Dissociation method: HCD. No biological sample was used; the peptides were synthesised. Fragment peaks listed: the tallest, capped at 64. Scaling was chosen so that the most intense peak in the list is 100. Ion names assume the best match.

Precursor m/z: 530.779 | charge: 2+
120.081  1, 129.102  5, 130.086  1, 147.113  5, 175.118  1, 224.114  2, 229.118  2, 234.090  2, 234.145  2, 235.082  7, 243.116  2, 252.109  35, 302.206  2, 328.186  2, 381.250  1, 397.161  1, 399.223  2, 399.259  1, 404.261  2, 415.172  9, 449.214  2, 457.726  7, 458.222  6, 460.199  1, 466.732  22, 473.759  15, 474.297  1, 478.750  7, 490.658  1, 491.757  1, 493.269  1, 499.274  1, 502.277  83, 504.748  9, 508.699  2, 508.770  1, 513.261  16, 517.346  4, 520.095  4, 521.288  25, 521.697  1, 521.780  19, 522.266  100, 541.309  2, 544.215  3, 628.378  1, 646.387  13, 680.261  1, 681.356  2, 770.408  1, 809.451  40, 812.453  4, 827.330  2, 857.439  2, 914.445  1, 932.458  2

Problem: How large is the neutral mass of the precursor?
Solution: Taking the proton mass 1.00728 off the m/z and then multiplying by 2 gives 1059.543 Da.

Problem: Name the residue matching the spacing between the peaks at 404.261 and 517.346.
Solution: Delta = 113.085; match: leucine or isoleucine (L/I) (residue mass 113.084).

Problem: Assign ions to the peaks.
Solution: [(147.113, "y1"), (404.261, "y3"), (517.346, "y4"), (646.387, "y5"), (809.451, "y6"), (473.759, "y7++"), (252.109, "b2"), (415.172, "b3"), (544.215, "b4"), (914.445, "b7"), (457.726, "b7++"), (129.102, "y1-H2O"), (130.086, "y1-NH3"), (628.378, "y5-H2O"), (235.082, "b2-NH3"), (397.161, "b3-H2O"), (449.214, "b7-NH3++"), (224.114, "a2"), (521.780, "precursor-H2O++"), (522.266, "precursor-NH3++")]

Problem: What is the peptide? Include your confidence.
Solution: NHYELTRK
Est. probability: 0.99

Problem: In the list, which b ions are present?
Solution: b2, b3, b4 and b7.

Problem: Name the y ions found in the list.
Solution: y1, y3, y4, y5, y6 and y7.

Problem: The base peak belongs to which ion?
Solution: The ion precursor-NH3++ accounts for m/z 522.266: the whole peptide after loss of ammonia.

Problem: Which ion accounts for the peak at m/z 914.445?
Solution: The ion b7 gives the peak at m/z 914.445; it corresponds to the first 7 residues (NHYELTR), charge 1+.